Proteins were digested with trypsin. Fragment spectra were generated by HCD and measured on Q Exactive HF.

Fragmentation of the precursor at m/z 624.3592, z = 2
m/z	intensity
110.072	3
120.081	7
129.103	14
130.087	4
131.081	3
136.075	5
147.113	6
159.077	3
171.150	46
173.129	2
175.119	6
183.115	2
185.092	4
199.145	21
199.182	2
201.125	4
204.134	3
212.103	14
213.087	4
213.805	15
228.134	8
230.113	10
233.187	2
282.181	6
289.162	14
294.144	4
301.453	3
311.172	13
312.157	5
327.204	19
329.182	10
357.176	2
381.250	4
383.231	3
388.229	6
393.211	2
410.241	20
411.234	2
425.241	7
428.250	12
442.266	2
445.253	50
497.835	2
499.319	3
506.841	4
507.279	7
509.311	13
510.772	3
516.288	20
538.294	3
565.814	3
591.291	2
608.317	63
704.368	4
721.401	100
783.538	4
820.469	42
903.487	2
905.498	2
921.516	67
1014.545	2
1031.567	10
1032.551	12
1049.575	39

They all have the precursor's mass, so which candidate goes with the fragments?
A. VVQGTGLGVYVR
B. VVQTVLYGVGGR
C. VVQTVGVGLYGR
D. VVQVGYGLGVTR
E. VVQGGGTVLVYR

Result: B, VVQTVLYGVGGR.

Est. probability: 0.99
Peak labels:
* 136.08 = Imm-Y
* 171.15 = a2
* 173.13 = int(TV-CO)
* 175.12 = y1
* 183.12 = int(TV-H2O)
* 199.15 = b2
* 201.13 = int(TV)
* 212.10 = int(QT-H2O)
* 228.13 = int(VQ)
* 230.11 = int(QT)
* 289.16 = y3
* 311.17 = int(VQT-H2O)
* 327.20 = b3
* 329.18 = int(VQT)
* 388.23 = y4
* 410.24 = b4-H2O
* 428.25 = b4
* 442.27 = int(QTVL)
* 445.25 = y5
* 509.31 = b5-H2O
* 516.29 = y10-H2O²⁺
* 591.29 = y6-NH3
* 608.32 = y6
* 704.37 = y7-NH3
* 721.40 = y7
* 820.47 = y8
* 921.52 = y9
* 1031.57 = y10-H2O
* 1032.55 = y10-NH3
* 1049.58 = y10